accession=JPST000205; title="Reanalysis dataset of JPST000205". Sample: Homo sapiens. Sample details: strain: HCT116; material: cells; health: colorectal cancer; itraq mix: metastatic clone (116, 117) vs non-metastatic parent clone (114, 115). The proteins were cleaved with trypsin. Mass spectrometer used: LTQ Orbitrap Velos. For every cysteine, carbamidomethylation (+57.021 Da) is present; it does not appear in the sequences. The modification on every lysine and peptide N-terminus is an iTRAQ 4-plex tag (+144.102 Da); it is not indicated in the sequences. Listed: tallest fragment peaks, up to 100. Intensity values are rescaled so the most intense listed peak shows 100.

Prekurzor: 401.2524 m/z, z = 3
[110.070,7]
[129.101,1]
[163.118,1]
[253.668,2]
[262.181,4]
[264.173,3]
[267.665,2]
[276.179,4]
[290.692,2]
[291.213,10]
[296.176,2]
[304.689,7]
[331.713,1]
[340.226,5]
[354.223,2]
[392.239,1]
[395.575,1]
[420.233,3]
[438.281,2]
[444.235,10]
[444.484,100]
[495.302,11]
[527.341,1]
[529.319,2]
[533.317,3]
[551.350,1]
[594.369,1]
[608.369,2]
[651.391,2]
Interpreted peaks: 291.213 y1 +K | 438.281 y2 +F | 495.302 y3 +G | 594.369 y4 +V | 651.391 y5 +G | 551.350 b3 +RIH | 276.179 b3^2 | 608.369 b4 +G | 304.689 b4^2 | 354.223 b5^2 +V | 267.665 b3-NH3^2 | 296.176 b4-NH3^2 | 395.575 precursor-NH3^3 | 110.070 Imm-H
Proposed sequence: RIHGVGFK, 0.99
Modifications: only the fixed ones
Theoretical neutral mass: 1200.7335 Da
Explained intensity: 28%
Bond coverage: 5 of 7
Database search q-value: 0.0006
Species: Homo sapiens
Residues whose order the peaks leave open: R1-H3